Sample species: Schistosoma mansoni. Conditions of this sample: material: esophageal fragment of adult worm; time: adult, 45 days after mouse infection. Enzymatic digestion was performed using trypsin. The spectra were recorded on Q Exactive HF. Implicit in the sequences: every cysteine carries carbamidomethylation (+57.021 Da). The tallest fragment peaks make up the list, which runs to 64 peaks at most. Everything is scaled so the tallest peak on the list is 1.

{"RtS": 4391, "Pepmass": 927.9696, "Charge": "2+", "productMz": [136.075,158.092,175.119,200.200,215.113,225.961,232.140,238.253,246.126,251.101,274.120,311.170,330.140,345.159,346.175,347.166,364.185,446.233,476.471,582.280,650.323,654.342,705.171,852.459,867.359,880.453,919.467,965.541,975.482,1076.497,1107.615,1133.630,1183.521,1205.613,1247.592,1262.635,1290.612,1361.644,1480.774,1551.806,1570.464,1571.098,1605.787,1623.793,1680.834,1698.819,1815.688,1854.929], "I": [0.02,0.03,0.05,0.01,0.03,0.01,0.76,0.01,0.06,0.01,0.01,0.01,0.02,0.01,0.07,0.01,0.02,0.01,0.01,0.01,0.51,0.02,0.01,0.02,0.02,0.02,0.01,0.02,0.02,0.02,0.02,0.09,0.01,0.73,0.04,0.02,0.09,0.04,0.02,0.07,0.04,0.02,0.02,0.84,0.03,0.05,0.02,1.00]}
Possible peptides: none found